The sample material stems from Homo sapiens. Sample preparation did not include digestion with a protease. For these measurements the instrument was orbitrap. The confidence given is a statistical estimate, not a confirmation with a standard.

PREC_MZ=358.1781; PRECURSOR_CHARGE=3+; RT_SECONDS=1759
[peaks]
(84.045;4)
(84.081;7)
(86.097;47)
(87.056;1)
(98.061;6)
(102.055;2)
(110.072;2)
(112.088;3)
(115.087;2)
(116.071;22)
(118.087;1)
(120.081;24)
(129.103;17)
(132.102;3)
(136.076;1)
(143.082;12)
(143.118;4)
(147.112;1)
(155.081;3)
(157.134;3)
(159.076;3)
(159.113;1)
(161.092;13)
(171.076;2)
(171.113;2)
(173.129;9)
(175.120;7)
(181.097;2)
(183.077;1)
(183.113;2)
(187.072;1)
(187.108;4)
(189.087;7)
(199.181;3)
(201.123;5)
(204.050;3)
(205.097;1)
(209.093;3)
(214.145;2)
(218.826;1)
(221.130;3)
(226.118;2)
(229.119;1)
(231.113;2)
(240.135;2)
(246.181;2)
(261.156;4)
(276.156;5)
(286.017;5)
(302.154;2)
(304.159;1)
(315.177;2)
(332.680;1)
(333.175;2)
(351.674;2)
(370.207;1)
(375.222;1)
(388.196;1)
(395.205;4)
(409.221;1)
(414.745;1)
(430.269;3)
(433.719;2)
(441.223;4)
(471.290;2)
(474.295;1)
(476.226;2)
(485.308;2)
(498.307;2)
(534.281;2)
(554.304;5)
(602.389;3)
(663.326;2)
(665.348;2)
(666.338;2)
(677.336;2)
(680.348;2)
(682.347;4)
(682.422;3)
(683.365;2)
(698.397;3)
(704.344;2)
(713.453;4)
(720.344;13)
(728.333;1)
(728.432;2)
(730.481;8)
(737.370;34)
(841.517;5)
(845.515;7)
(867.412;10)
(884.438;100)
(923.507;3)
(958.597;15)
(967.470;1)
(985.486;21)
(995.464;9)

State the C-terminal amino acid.
Residue: arginine (R).

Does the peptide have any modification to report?
No modifications to list.

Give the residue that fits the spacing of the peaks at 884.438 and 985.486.
Gap: 101.048 | Match: threonine (T) | Residue mass: 101.048

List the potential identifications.
STFGERYGR
Match probability: 99%
Alternative assignments: none

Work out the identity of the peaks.
imm. E-H2O at 84.05; imm. E at 102.06; imm. R-NH3 at 112.09; imm. F at 120.08; imm. Y at 136.08; GE-CO internal at 159.08; a2 at 161.09; b2-H2O at 171.08; y1 at 175.12; GE internal at 187.07; b2 at 189.09; FG internal at 205.10; y4 2+ at 276.16; y3 at 395.21; y7-H2O 2+ at 433.72; y4-NH3 at 534.28; y5-NH3 at 663.33; y5 at 680.35; y6-NH3 at 720.34; y6 at 737.37; y7-NH3 at 867.41; y7 at 884.44; y8-H2O at 967.47; y8 at 985.49

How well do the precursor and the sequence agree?
The theoretical m/z is 358.1772, which gives an error of +2.5 ppm.

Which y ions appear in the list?
y1, y3, y4, y5, y6, y7 and y8.